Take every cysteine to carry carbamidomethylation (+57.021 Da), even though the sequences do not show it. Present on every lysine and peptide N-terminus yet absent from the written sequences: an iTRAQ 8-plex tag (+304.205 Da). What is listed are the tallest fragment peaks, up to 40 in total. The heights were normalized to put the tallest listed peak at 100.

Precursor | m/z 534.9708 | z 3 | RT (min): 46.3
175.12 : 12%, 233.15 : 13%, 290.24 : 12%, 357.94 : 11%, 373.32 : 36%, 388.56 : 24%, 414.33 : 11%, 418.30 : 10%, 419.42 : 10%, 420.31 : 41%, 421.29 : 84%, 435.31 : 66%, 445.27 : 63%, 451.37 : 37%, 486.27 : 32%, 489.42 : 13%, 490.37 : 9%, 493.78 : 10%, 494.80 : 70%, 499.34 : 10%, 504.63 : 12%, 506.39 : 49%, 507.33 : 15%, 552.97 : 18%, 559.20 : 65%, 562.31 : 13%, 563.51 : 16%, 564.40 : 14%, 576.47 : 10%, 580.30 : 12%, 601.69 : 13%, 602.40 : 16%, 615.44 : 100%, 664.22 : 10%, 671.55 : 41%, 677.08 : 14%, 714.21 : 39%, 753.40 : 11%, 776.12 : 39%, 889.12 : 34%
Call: AN[Deamidated]GEVIVEIPTR
Estimated confidence: 85%
Lower-ranked matches: other [15%]
Modified residues: deamidation on N2; Monoisotopic mass: 1601.8931 Da; Bond coverage: 7 of 11; Precursor neutral mass: 1601.891 Da
Peak identities:
175.12  y1
486.27  y4
714.21  y6
357.94  y6 2+
414.33  y7 2+
677.08  b4
776.12  b5
889.12  b6
445.27  b6 2+
494.80  b7 2+
559.20  b8 2+
664.22  b10 2+
615.44  y5 or b9 2+

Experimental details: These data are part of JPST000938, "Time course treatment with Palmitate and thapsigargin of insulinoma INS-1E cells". The specimen is from Rattus rattus. The sample was digested using trypsin. Instrument: LTQ Orbitrap Velos, CID. Expect fragment mass errors of up to 0.5 m/z.